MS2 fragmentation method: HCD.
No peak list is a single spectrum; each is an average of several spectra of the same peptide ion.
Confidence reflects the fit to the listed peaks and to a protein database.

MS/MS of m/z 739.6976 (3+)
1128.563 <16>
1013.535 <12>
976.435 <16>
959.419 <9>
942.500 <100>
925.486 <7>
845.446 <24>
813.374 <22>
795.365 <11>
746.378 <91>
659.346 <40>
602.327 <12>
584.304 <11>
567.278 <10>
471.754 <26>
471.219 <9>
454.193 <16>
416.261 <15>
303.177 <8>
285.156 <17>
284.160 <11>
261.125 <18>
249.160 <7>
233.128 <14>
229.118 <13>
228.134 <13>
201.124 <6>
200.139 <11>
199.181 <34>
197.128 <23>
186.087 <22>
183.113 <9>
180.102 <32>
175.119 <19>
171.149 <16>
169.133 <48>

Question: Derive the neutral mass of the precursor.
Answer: That works out to 2216.071 Da: (m/z − 1.00728) × 3.

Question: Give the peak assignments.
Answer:
PV-28 internal 169.133
y1 175.119
PV internal 197.128
a2 200.139
LD-28 internal 201.124
b2 228.134
LD internal 229.118
PVS internal 284.160
y3 303.177
y4 416.261
b4-17 454.193
b4 471.219
y10^2 471.754
b5-17 567.278
b5 584.304
y6 602.327
y7 659.346
y8 746.378
b8-18 795.365
b8 813.374
y9 845.446
y10 942.500
b9-17 959.419
b9 976.435
y11 1013.535
y12 1128.563

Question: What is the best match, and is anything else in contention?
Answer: QVNELGGDYLDAPVSGGEIGAR (0.99)

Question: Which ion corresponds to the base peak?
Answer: The ion y10 gives the peak at m/z 942.500; it corresponds to the last 10 residues (PVSGGEIGAR), charge 1+.

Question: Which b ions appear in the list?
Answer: b2, b4, b5, b8 and b9.